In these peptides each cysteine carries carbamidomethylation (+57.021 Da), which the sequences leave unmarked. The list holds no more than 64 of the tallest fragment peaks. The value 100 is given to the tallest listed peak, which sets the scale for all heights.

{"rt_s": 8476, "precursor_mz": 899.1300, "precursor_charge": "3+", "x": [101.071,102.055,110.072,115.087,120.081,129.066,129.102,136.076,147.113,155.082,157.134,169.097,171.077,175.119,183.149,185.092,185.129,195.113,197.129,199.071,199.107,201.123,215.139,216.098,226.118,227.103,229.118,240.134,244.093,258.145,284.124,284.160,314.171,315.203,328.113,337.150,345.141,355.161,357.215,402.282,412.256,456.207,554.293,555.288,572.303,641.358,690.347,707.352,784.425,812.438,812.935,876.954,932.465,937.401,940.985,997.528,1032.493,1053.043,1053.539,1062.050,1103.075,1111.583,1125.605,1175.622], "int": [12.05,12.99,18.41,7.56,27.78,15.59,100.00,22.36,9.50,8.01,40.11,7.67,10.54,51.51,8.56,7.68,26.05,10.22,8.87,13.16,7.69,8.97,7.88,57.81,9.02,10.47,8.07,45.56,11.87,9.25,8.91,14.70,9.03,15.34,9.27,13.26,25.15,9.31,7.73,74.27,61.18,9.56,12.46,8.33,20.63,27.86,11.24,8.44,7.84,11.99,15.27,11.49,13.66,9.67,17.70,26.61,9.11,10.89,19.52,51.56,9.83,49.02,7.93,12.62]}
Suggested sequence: TNEKVELQELNDRFANYIDKVR at M+1 90%
Formula: C117H188N34O39
Matched intensity: 60%
Backbone bonds with an ion: 12 of 21
Order not shown by the fragments: T1-N2, L10-D12, F14-D19, K20-V21
Annotated peaks: imm. Q 101.071; imm. E 102.055; imm. F 120.081; imm. Y 136.076; y1 175.119; b2-17 199.071; internal-VE-28 201.123; b2 216.098; internal-VE 229.118; internal-EK-18 240.134; internal-NE 244.093; internal-EK 258.145; b3-17 328.113; b3 345.141; internal-EKV 357.215; y3 402.282; b4-17 456.207; b5-18 554.293; b5 572.303; y10(2+) 641.358; b12(2+) 707.352; y13(2+) 812.438; y13(2+)+i 812.935; y14(2+) 876.954; y15-17(2+) 932.465; y15(2+) 940.985; y16(2+) 997.528; y17-18(2+) 1053.043; y17-18(2+)+i 1053.539; y17(2+) 1062.050; y18-17(2+) 1103.075; y18(2+) 1111.583; y9 1125.605; y19(2+) 1175.622

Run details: Sample: Homo sapiens. Conditions of this sample: material: peripheral blood mononuclear cells; treatment: untreated control; extract: nuclear proteins; method: Q Exactive LC-MS/MS. The proteins were cleaved with trypsin. Ion dissociation was performed by HCD.